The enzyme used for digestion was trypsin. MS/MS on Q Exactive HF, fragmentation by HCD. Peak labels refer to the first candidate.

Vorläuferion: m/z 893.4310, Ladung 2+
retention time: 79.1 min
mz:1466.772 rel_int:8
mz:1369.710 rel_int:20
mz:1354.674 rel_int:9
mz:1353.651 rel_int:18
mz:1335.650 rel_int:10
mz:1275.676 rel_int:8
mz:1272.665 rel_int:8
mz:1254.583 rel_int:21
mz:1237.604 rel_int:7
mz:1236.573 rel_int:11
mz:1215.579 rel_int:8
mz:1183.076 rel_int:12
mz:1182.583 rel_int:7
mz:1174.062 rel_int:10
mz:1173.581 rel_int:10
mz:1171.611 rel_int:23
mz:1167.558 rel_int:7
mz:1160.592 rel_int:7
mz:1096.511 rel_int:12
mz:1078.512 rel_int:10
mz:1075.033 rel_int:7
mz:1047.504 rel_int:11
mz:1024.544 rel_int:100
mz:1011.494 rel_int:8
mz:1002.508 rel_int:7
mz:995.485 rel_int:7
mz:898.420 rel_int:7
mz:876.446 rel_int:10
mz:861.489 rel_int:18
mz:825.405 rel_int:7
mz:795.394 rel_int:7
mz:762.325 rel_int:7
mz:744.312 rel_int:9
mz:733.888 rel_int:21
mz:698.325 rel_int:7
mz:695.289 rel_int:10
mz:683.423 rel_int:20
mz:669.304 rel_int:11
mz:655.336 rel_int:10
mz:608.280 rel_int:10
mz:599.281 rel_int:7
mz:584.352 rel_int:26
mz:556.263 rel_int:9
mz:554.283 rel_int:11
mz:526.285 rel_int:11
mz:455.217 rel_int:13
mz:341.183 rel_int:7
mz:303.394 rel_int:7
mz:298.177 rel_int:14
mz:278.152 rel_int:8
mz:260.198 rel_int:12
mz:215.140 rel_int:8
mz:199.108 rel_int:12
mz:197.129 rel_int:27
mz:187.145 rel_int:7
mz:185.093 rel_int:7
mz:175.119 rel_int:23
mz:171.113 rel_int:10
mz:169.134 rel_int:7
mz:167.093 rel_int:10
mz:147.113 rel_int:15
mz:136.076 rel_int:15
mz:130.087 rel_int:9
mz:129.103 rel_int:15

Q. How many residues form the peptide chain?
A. Length: 16 residues.

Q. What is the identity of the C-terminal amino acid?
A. R, that is, arginine.

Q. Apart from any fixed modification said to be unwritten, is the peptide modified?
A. Yes. On the peptide: oxidation on M2.

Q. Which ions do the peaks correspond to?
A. y1 (175.119), y5 (584.352), y6 (683.423), y9 (1024.544), y10 (1171.611), y11 (1272.665), y12 (1369.710), y13 (1466.772), y13²⁺ (733.888), b7 (762.325), b7-H2O (744.312)

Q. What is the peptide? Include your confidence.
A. DM(ox)GPPTFPEDVPALQR
Match confidence: 99%
Next best: nothing close